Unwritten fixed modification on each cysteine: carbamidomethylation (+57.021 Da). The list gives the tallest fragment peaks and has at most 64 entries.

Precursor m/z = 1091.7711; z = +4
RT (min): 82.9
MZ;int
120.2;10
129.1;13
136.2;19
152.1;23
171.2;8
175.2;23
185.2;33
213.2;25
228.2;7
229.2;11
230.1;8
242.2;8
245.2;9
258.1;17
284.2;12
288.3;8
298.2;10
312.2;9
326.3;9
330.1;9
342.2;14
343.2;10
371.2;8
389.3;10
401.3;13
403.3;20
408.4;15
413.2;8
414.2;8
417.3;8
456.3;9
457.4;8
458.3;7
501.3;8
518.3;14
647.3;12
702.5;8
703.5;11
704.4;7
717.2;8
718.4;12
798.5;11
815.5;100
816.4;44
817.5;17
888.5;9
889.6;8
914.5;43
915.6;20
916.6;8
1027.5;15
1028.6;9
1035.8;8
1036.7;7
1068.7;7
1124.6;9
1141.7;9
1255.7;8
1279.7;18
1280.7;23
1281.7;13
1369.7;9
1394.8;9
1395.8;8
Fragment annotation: 120.2 = imm. F; 136.2 = imm. Y; 175.2 = y1; 185.2 = a2; 213.2 = b2; 229.2 = b4++; 342.2 = b3; 403.3 = y3; 408.4 = y7++; 501.3 = y4-NH3; 518.3 = y4; 647.3 = y5; 718.4 = y6; 815.5 = y7; 816.4 = y7 M+1; 888.5 = a9; 914.5 = y8; 915.6 = y8 M+1; 1027.5 = y9; 1028.6 = y9 M+1; 1124.6 = y10-NH3; 1141.7 = y10; 1255.7 = y11; 1279.7 = y23-H2O++; 1369.7 = y12
Shortlist:
1) IVEDMASGLSHYLADQGFDSLQEM[Oxidation]VGLANNNIVPAEDLDR via the M+1 peak [likely]
2) IVEDM[Oxidation]ASGLSHYLADQGFDSLQEMVGLANNNIVPAEDLDR via the M+1 peak [long shot]
Protein match: NAD-dependent dihydropyrimidine dehydrogenase subunit PreA (preA, Q8X643) | Location: 292-331

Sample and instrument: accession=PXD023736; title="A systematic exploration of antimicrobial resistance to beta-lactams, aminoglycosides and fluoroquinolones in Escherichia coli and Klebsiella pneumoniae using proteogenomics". Sample origin: Escherichia coli. Overnight Mueller-Hinton II broth cultures pelleted; lysis in deoxycholate buffer with heat and sonication, reduction, alkylation, acetone precipitation, trypsin digestion; nano-LC C18 90-min gradient, Orbitrap Fusion Lumos DDA, HCD with ion trap MS/MS. The sample: material: cell pellet; medium: Mueller-Hinton II broth; time: overnight culture. Digestion: trypsin. Mass spectrometer: Orbitrap Fusion Lumos. Fragmentation method: HCD. Fragment m/z values are accurate only to about 0.5.